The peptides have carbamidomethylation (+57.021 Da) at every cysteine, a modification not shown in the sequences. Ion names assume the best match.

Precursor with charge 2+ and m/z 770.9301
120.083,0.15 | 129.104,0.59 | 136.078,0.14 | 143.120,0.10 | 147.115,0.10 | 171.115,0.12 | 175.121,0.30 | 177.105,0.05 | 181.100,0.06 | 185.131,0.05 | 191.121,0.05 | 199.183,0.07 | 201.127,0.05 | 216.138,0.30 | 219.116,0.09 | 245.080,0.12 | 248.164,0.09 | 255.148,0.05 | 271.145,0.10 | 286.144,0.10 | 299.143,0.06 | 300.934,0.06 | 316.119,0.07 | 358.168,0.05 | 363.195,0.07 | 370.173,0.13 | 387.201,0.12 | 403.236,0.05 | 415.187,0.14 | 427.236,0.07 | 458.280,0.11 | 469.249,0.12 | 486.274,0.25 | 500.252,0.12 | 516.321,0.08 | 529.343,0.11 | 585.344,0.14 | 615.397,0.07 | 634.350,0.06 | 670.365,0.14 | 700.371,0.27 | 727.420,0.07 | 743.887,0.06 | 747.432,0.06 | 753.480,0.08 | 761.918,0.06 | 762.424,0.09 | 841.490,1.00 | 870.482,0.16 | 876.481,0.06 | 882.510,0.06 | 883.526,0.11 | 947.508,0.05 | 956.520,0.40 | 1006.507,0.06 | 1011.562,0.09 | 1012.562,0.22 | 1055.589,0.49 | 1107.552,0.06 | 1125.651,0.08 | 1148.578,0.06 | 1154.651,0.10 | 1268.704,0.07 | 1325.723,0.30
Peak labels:
175.12: y_1+ +R
403.24: y_3+ +ID
516.32: y_4+ +L
615.40: y_5+ +V
841.49: y_7+ +PE
956.52: y_8+ +D
1055.59: y_9+ +V
1154.65: y_10+ +V
1268.70: y_11+ +N
1325.72: y_12+ +G
727.42: y_13++ +K
216.14: b_2+ +SK
387.20: b_4+ +GN
486.27: b_5+ +V
585.34: b_6+ +V
700.37: b_7+ +D
255.15: b_3-H2O+
370.17: b_4-NH3+
469.25: b_5-NH3+
458.28: a_5+
761.92: precursor-H2O++
762.42: precursor-NH3++
271.15: internal-GNV
ID: SKGNVVDPEVLIDR (confident, 99%)
Modifications: none | Formula: C66H113N19O23 | Monoisotopic mass: 1539.8257 Da | Explained intensity: 53% | Bonds covered: 11 of 13 | Source protein: Methionine--tRNA ligase (metS, A0A1D2KGM5) | Protein positions: 315-328 | Observed mass: 1539.846 Da | Order not fixed by the main ion series: P8-E9, I12-D13
Likely interfering peptide: VADEIEIVGIHDTK, 2+, precursor 769.92. Ions: y_1+ 147.12, b_2+ 171.12, y_2+ 248.16, b_3+ 286.14, y_3+ 363.20, b_4+ 415.19, y_4+ 500.25, y_6+ 670.37, y_9+ 1011.56

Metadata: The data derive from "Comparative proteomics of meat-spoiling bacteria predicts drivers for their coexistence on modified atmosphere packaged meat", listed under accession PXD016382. Sample details: material: bacterial cells; medium: meat simulation medium; time: exponential growth phase. Protein cleavage by trypsin. Run on Q Exactive HF-X, fragmented with HCD.